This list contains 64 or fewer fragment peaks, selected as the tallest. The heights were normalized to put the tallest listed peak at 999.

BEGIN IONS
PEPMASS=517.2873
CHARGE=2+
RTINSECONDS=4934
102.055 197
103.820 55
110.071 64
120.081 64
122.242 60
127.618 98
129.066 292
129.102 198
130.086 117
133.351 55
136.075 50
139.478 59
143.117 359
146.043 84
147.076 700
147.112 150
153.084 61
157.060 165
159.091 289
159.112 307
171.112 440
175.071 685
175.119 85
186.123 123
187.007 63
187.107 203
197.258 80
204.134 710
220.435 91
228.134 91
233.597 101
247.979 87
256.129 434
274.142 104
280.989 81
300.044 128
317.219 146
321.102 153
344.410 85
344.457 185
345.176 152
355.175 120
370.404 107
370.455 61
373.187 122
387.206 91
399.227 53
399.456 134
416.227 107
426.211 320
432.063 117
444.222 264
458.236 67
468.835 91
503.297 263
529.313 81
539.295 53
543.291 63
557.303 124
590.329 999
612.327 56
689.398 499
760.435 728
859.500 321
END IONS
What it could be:
* SSVAVSWIGK [confident, 99%]
Modifications: none
Molecular formula: C47H76N12O14
Calculated mass: 1032.5604 Da
Matched intensity: 66%
From protein: CDP-diacylglycerol--glycerol-3-phosphate 3-phosphatidyltransferase (pgsA, P0ABG0)
Observed mass: 1032.560 Da
Assignments:
147.112 → y1 +K
204.134 → y2 +G
317.219 → y3 +I
503.297 → y4 +W
590.329 → y5 +S
689.398 → y6 +V
760.435 → y7 +A
859.500 → y8 +V
175.071 → b2 +SS
274.142 → b3 +V
345.176 → b4 +A
129.102 → y1-H2O
130.086 → y1-NH3
186.123 → y2-H2O
187.107 → y2-NH3
157.060 → b2-H2O
256.129 → b3-H2O
147.076 → a2
143.117 → internal VA-CO
171.112 → internal VA
355.175 → internal VSW-H2O
373.187 → internal VSW
444.222 → internal AVSW
159.091 → imm. W

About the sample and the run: A multicistronic plasmid carrying several genes relevant to a synthetic cell, forming a partial minimal genome, was expressed in the recombinant PURE cell-free system. Recorded for this sample: material: cell-free expression reaction (PURE system); time: 16 h at 37 °C; extract: tryptic digest. Protease used: trypsin. The experiment used Q Exactive as its mass spectrometer.